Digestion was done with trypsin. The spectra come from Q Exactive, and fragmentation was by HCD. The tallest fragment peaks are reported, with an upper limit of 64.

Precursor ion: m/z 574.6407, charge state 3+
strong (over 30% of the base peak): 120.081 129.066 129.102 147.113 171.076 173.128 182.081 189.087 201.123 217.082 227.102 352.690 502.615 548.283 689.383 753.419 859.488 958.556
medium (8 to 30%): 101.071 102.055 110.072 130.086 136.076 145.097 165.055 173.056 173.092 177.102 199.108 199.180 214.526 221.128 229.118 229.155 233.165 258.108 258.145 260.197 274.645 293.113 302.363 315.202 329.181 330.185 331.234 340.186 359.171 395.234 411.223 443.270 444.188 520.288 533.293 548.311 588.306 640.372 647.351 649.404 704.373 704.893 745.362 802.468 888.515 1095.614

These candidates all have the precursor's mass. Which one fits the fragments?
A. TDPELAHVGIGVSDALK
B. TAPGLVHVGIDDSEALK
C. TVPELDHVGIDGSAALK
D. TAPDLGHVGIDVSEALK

Candidate A.

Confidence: 0.99
Assignments: 102.055 (imm(E)), 110.072 (imm(H)), 129.102 (y1-H2O), 130.086 (y1-NH3), 147.113 (y1), 189.087 (a2), 217.082 (b2), 258.145 (y5-H2O^2+), 260.197 (y2), 331.234 (y3), 340.186 (int(PEL)), 411.223 (int(PELA)), 502.615 (y15^3+), 533.293 (y5), 548.283 (int(PELAH)), 548.311 (y11^2+), 640.372 (y13^2+), 647.351 (int(PELAHV)), 689.383 (y7), 704.893 (y14^2+), 753.419 (y15^2+), 802.468 (y8), 859.488 (y9), 958.556 (y10), 1095.614 (y11)